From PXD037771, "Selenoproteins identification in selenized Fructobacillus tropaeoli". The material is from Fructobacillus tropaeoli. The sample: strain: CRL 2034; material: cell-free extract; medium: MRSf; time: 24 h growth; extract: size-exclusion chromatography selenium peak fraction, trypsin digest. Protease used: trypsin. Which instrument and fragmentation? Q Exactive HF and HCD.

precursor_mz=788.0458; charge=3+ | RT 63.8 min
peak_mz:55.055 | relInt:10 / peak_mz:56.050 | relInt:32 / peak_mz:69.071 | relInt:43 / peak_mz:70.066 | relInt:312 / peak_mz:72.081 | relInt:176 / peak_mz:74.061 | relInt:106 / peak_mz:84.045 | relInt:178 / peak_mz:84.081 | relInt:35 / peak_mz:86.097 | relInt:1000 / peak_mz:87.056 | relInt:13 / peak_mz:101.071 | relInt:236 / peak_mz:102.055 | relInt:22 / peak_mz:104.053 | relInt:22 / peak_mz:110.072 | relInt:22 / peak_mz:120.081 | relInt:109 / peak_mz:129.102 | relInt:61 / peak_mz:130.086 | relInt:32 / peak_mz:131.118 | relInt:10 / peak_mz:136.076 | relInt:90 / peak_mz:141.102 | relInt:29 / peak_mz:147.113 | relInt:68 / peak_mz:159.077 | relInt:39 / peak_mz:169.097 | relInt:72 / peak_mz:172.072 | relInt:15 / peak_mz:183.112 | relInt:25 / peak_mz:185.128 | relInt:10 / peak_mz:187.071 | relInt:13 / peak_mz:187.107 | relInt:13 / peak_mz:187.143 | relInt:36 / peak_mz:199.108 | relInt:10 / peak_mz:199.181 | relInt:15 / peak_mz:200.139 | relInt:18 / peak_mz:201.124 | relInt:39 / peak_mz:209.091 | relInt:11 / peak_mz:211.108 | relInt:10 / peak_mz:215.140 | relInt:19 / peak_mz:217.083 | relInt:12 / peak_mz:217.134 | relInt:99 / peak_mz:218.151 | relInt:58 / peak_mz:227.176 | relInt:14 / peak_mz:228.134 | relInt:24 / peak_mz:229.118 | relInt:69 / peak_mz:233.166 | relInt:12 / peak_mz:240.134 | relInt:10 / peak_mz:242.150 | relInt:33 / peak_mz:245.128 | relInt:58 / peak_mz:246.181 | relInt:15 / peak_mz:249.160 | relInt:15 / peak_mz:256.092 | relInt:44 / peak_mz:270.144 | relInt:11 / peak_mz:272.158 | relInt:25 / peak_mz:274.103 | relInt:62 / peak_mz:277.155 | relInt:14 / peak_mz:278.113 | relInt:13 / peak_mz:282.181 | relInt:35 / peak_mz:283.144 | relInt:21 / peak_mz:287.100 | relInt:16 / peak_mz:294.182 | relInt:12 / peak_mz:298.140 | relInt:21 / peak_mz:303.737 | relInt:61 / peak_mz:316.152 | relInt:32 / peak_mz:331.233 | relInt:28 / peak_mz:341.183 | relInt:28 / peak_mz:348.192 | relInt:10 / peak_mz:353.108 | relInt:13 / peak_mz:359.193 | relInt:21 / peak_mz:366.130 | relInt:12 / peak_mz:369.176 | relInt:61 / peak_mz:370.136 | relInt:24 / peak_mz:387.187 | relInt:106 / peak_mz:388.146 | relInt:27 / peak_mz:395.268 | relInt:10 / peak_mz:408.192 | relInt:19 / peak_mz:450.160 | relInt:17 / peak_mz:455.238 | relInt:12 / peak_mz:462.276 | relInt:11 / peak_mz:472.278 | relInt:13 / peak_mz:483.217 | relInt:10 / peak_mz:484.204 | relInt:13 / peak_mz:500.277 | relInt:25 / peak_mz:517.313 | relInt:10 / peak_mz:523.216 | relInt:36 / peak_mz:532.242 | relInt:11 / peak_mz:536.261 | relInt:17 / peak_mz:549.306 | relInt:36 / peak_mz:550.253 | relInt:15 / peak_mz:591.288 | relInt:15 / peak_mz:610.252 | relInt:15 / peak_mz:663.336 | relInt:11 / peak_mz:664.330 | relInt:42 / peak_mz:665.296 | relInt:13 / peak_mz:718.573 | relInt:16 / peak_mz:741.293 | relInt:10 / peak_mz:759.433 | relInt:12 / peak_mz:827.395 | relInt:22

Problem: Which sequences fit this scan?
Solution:
1. IDSALYNGDTIQPFYDSMIAK	99%

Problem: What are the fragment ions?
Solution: {"147.113": "y1", "74.061": "y1^2", "218.151": "y2", "331.233": "y3", "462.276": "y4", "549.306": "y5", "664.330": "y6", "827.395": "y7", "536.261": "y9^2", "229.118": "b2", "316.152": "b3", "387.187": "b4", "500.277": "b5", "663.336": "b6", "129.102": "y1-H2O", "130.086": "y1-NH3", "200.139": "y2-H2O", "591.288": "y10-H2O^2", "211.108": "b2-H2O", "298.140": "b3-H2O", "369.176": "b4-H2O", "201.124": "a2", "359.193": "a4", "472.278": "a5", "159.077": "int(SA)", "172.072": "int(NG)", "185.128": "int(AL)", "187.143": "int(TI-CO)", "215.140": "int(TI)", "217.083": "int(DT)", "217.134": "int(PF-CO)", "242.150": "int(IQ)", "245.128": "int(PF)", "249.160": "int(LY-CO)", "256.092": "int(DSA-H2O)", "272.158": "int(SAL)", "274.103": "int(DSA)", "277.155": "int(LY)", "278.113": "int(YN)", "287.100": "int(NGD)", "348.192": "int(ALY)", "366.130": "int(YDS)", "388.146": "int(NGDT)", "408.192": "int(PFY)", "450.160": "int(YNGD)", "523.216": "int(PFYD)", "610.252": "int(PFYDS)", "741.293": "int(PFYDSM)", "70.066": "imm. P", "84.045": "imm. Q-NH3", "84.081": "imm. K-NH3", "86.097": "imm. L/I", "87.056": "imm. N", "101.071": "imm. Q", "104.053": "imm. M", "120.081": "imm. F", "136.076": "imm. Y"}

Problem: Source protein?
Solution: biotin carboxylase (FTRO_0041150, A0A3F3H192), residues 369 to 389; it is shared, with other genes numbering 1.